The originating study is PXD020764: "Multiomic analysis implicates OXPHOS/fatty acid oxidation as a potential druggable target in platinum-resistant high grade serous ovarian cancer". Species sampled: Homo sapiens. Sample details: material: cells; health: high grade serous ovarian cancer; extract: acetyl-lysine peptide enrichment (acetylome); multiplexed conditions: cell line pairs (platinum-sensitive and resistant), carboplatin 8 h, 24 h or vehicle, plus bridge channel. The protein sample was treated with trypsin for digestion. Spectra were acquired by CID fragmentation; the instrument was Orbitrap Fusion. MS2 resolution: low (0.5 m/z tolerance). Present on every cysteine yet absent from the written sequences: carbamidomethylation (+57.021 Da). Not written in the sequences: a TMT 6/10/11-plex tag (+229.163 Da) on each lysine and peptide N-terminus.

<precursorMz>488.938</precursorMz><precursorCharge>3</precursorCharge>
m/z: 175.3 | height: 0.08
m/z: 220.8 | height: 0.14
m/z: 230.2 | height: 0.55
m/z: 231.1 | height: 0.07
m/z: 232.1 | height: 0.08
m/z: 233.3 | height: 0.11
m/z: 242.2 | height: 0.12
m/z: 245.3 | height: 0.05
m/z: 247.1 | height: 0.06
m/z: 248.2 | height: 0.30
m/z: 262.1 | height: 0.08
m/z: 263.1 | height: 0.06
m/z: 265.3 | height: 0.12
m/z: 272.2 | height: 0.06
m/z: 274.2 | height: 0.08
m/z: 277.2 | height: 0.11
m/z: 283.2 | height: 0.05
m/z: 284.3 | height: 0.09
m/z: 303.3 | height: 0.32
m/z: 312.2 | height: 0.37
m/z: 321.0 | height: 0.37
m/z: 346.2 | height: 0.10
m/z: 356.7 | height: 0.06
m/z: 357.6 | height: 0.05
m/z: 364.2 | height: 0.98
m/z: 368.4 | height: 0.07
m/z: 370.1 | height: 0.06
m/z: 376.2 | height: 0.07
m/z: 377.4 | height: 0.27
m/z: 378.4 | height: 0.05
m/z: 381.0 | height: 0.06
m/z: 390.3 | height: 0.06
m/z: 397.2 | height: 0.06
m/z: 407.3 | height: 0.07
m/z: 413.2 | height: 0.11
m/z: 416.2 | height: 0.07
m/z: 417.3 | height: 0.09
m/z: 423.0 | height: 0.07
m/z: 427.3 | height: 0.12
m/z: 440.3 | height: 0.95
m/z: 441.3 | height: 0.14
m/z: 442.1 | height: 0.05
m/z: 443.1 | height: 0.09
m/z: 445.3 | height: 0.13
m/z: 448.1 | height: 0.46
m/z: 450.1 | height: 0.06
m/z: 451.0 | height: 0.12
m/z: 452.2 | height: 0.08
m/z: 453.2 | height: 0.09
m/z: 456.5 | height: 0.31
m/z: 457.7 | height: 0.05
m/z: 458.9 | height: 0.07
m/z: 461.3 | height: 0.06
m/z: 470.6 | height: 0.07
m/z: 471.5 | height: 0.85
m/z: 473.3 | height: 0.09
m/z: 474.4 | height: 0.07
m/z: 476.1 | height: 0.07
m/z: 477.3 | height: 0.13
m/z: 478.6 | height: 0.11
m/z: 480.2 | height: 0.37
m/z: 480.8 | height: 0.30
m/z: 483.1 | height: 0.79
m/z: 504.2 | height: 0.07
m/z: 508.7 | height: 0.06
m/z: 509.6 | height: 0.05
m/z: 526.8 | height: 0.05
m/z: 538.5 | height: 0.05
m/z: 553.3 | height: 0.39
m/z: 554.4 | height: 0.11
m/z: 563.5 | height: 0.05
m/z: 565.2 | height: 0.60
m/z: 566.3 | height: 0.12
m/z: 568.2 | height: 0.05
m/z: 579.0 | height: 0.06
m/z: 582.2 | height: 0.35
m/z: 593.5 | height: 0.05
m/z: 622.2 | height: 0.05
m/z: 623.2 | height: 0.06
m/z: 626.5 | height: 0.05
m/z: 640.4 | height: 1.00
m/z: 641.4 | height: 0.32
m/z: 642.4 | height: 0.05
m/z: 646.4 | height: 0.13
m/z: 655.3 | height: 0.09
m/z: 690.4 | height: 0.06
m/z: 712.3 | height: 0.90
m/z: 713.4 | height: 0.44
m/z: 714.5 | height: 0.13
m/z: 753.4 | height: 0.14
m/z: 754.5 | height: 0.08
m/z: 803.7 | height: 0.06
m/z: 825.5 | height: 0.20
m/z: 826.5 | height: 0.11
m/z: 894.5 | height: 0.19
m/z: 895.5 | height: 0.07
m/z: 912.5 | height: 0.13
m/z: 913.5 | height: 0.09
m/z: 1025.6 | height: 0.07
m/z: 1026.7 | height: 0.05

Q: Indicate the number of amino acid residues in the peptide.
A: 10 amino acid residues.

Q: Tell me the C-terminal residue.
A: R = arginine.

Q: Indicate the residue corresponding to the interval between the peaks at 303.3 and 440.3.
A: It works out to 137.0, which fits histidine (H) (residue mass 137.1).

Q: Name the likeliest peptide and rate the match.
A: MGFFLSLHQR - near certain, 99%

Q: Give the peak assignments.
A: y2 at 303.3, y3 at 440.3, y3^2 at 220.8, y4 at 553.3, y4^2 at 277.2, y5 at 640.4, y5^2 at 321.0, y6 at 753.4, y6^2 at 377.4, y7^2 at 451.0, b3 at 565.2, b4 at 712.3, b5 at 825.5, b5^2 at 413.2, b6 at 912.5, b6^2 at 456.5, b7 at 1025.6, b8^2 at 582.2, b6-18 at 894.5, a2 at 390.3, p-18^3 at 483.1, y3 13C at 441.3, y4 13C at 554.4, b3 13C at 566.3, y5 13C at 641.4, b4 13C at 713.4, y6 13C at 754.5, b5 13C at 826.5, b6-18 13C at 895.5, b6 13C at 913.5, b7 13C at 1026.7

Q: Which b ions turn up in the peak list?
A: b3, b4, b5, b6, b7 and b8.

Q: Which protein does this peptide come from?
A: Protein AAR2 homolog (AAR2, Q9Y312), residues 75 to 84.